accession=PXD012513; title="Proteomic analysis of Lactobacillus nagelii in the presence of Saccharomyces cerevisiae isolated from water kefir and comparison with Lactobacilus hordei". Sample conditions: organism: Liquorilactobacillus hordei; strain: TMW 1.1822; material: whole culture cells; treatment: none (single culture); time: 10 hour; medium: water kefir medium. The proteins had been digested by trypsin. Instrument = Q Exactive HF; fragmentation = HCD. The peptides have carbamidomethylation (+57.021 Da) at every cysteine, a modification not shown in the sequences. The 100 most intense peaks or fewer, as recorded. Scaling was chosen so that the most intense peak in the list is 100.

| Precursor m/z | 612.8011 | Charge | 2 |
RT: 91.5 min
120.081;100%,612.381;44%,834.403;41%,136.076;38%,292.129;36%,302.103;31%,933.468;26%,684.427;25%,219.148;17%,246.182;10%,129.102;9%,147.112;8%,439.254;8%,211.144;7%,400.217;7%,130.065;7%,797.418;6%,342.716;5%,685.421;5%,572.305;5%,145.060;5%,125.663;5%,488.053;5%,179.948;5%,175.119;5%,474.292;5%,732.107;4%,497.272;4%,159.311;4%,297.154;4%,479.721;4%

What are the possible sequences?
SGFVFDYYVK (near certain, 99%)

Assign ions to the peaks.
120.081 = imm F, 129.102 = y1-H2O, 136.076 = imm Y, 145.060 = b2, 147.112 = y1, 246.182 = y2, 292.129 = b3, 572.305 = y4, 834.403 = y6, 933.468 = y7

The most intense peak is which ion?
That peak, m/z 120.081, is imm F: the immonium ion of phenylalanine.

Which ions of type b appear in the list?
b2 and b3.

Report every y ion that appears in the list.
y1, y2, y4, y6 and y7.

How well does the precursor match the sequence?
The deviation from the calculated m/z of 612.8004 is +1.1 ppm.